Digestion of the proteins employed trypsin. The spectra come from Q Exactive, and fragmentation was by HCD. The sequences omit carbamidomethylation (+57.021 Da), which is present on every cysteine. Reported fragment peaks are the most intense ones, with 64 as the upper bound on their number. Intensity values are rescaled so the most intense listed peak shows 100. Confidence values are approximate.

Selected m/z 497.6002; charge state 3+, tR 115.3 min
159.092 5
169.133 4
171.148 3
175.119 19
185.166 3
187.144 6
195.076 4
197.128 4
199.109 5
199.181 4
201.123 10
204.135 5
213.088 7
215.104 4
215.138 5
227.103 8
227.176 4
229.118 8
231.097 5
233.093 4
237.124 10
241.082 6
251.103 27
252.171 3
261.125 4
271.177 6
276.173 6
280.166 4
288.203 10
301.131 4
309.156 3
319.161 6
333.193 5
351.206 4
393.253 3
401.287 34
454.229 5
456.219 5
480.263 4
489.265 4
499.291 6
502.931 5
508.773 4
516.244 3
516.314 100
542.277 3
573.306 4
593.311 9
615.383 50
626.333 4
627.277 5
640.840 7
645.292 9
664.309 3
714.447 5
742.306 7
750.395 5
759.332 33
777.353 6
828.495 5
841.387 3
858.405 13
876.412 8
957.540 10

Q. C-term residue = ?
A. R, arginine.

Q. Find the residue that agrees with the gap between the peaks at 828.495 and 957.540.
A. Observed 129.045, residue mass 129.043, matched to glutamate (E).

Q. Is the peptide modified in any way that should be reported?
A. No, there is none to report.

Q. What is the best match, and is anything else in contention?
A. EEFKENVVDLLR (near certain)

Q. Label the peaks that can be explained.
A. 175.119 -> y1+, 199.181 -> int LL-CO, 201.123 -> int DL-CO, 215.104 -> int VD, 227.176 -> int LL, 229.118 -> int DL, 231.097 -> a2+, 241.082 -> b2-H2O+, 271.177 -> y2-NH3+, 276.173 -> int FK, 288.203 -> y2+, 401.287 -> y3+, 499.291 -> y4-NH3+, 516.244 -> b4-H2O+, 516.314 -> y4+, 615.383 -> y5+, 645.292 -> b5-H2O+, 714.447 -> y6+, 759.332 -> b6-H2O+, 828.495 -> y7+, 858.405 -> b7-H2O+, 876.412 -> b7+, 957.540 -> y8+

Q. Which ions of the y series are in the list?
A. y1, y2, y3, y4, y5, y6, y7 and y8.